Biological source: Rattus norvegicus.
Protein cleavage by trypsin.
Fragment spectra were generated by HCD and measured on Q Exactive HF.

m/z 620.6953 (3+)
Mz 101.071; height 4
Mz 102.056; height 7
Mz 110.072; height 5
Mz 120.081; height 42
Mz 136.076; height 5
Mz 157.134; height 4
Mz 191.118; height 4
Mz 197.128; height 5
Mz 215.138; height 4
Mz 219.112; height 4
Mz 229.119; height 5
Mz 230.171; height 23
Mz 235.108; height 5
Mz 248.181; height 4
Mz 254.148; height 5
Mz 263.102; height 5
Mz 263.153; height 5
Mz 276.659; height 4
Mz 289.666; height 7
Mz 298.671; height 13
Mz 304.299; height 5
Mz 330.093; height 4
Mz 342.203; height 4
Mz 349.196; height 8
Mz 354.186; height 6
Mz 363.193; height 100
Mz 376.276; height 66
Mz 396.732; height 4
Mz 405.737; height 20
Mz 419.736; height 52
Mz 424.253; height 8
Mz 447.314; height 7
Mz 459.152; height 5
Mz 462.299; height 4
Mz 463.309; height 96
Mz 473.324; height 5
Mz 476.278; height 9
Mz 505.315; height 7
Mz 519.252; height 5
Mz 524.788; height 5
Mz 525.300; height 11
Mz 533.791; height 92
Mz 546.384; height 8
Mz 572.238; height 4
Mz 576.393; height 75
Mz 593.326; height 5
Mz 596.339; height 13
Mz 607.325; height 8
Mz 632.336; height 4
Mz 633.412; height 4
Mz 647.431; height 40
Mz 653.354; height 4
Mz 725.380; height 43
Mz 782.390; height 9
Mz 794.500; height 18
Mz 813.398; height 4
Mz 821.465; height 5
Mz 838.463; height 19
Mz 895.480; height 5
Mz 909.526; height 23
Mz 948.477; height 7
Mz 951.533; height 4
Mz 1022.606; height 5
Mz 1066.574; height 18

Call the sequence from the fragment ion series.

Precursor m/z = 620.6953, charge = 3+, neutral mass = 1859.064 Da.

Reading the y ions from the C-terminus, with water plus a proton (19.018) as the start:
y1 376.276: +357.258 = K(+229.16)
y2 463.309: +87.033 = S
y3 576.393: +113.084 = L/I
y4 647.431: +71.038 = A
y5 794.500: +147.069 = F
y6 909.526: +115.026 = D
y7 1022.606: +113.080 = L/I
Interval from the last y ion to the full peptide (MH+): 837.47 = an unassigned stretch

We read the b series from the N-terminus, starting from a proton (1.007):
b2 424.253: +423.246 = perhaps G + H, after taking off the terminal +229.16 (order unknown)
b3 525.300: +101.047 = T
b4 596.339: +71.039 = A
b5 725.380: +129.041 = E
b6 838.463: +113.083 = L/I
b8 1066.574: +228.111 = perhaps D + L/I, or E + V, or M + P (order unknown)

Result: (423.246 Da)TAELLDFALSK[TMT6plex], incomplete where a mass is shown. Read L as L or I.

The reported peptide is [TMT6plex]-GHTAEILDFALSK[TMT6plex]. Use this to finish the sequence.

- [TMT6plex]-GH: calculated 423.243, observed 423.246
Whole peptide: calculated 1859.056 Da, measured 1859.064.

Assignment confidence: 99%
Fragment annotation:
imm E 102.056
imm H 110.072
imm F 120.081
int. FA-CO 191.118
int. FA 219.112
int. LD 229.119
cleaved tag 230.171
int. DF-CO 235.108
b3-H2O++ 254.148
int. DF 263.102
b3++ 263.153
b4-H2O++ 289.666
b4++ 298.671
int. ILD 342.203
b5-H2O++ 354.186
b5++ 363.193
y1+ 376.276
b6++ 419.736
b2+ 424.253
y2+ 463.309
b7++ 476.278
b8-H2O++ 524.788
b3+ 525.300
b8++ 533.791
y3+ 576.393
b4+ 596.339
b9++ 607.325
y4+ 647.431
b5+ 725.380
y5+ 794.500
b6+ 838.463
y6+ 909.526
y7+ 1022.606
b8+ 1066.574